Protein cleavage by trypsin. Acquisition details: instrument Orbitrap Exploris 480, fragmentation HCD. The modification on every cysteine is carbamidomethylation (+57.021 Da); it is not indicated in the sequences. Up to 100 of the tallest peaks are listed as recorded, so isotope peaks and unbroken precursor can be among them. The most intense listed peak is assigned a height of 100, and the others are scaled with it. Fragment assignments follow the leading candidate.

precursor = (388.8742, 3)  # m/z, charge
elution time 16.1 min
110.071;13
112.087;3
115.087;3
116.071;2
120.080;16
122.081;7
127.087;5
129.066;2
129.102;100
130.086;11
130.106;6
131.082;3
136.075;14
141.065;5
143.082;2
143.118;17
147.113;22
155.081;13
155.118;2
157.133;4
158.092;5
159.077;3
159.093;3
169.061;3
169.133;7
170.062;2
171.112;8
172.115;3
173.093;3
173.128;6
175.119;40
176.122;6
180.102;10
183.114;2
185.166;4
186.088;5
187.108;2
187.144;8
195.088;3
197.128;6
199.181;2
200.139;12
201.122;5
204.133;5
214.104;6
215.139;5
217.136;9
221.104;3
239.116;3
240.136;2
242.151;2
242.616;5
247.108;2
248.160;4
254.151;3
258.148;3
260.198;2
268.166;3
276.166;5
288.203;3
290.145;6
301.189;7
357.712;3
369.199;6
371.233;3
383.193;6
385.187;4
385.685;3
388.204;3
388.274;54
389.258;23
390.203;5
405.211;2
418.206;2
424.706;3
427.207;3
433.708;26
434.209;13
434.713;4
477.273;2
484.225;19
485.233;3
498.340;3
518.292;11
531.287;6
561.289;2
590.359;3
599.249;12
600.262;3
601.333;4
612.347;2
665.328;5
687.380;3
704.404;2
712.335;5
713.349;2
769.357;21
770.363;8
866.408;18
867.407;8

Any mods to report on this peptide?
Negative.

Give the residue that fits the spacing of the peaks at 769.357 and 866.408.
gap=97.051; residue=proline (P); residue mass=97.053

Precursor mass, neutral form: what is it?
A neutral mass of 1163.601 Da follows from (m/z − 1.00728) × 3.

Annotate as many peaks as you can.
110.071 -> immonium H | 112.087 -> immonium R-NH3 | 143.118 -> a2 | 158.092 -> y1-NH3 | 171.112 -> b2 | 175.119 -> y1 | 176.122 -> y1 isotope | 214.104 -> y3++ | 242.616 -> y4++ | 268.166 -> int(PGL) | 290.145 -> y2 | 383.193 -> int(PGLD) | 385.187 -> y7++ | 385.685 -> y7++ isotope | 424.706 -> y8-H2O++ | 427.207 -> y3 | 433.708 -> y8++ | 434.209 -> y8++ isotope | 434.713 -> y8++ 2nd isotope | 484.225 -> y4 | 485.233 -> y4 isotope | 599.249 -> y5 | 712.335 -> y6 | 769.357 -> y7 | 770.363 -> y7 isotope | 866.408 -> y8 | 867.407 -> y8 isotope

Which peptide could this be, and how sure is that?
VAKPGLDGHDR
ID confidence: firm

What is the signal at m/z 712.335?
The peak at m/z 712.335 comes from y6, that is, the last 6 residues (LDGHDR), charge 1+.

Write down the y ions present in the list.
y1, y2, y3, y4, y5, y6, y7 and y8.